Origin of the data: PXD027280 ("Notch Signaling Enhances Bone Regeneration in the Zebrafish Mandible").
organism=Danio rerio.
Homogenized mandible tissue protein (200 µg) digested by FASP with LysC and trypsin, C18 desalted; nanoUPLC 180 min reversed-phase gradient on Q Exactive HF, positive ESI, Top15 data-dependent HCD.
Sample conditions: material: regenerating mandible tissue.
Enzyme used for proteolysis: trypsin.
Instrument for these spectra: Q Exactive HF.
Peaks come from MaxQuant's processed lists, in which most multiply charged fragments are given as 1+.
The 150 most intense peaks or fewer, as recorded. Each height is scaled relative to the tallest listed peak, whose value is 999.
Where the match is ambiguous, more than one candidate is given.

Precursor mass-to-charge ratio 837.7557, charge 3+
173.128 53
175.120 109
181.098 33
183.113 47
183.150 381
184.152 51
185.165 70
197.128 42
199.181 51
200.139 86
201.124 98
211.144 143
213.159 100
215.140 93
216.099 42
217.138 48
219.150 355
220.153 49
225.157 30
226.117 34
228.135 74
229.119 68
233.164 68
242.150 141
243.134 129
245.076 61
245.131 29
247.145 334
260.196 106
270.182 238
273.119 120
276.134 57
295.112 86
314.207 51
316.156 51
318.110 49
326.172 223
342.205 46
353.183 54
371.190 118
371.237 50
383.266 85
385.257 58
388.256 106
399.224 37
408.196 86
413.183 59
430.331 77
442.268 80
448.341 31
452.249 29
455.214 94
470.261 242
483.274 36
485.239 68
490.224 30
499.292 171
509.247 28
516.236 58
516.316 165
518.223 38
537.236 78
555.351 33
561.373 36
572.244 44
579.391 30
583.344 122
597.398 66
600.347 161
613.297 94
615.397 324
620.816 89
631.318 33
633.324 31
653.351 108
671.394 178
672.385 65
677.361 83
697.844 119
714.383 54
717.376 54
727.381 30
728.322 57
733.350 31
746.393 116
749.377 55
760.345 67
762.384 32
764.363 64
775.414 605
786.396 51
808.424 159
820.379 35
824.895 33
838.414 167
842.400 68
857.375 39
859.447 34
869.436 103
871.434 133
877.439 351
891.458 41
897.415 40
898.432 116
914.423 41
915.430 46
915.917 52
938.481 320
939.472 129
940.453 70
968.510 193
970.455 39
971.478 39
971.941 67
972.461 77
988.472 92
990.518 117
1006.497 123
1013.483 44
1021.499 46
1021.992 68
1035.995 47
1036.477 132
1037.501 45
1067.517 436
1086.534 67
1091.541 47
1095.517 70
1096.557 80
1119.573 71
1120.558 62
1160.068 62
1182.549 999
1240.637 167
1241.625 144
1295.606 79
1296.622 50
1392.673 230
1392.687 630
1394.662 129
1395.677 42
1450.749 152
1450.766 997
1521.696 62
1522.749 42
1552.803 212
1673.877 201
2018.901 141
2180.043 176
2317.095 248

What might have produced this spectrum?
AGLEVIYMIEPIDEYC[+57.0215]VQQLK, probability 0.99

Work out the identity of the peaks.
  242.150 b3
  260.196 y2
  326.172 int PID
  342.205 int LEV
  353.183 b4-H2O
  371.190 b4
  388.256 y3
  399.224 int GLEV
  408.196 int IYM
  442.268 a5
  452.249 b5-H2O
  455.214 int EPID
  470.261 b5
  499.292 y4-NH3
  516.316 y4
  537.236 int YMIE
  555.351 a6
  583.344 b6
  746.393 b7
  775.414 y6
  859.447 b8-H2O
  877.439 b8
  938.481 y7
  990.518 b9
  1021.499 y16^2
  1021.992 y16^2+i
  1067.517 y8
  1119.573 b10
  1182.549 y9
  1295.606 y10
  1392.687 y11
  1521.696 y12

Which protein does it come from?
Heat shock protein HSP 90-alpha 1 (hsp90a.1, Q90474), residues 507 to 527 (not unique: other genes encoding it, 1).

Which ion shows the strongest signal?
The identity of the m/z 1182.549 peak is y9: the last 9 residues (DEYCVQQLK), charge 1+.

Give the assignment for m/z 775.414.
The ion observed at m/z 775.414 is y6. It represents the last 6 residues (CVQQLK), charge 1+.

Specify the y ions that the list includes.
y2, y3, y4, y6, y7, y8, y9, y10, y11, y12 and y16.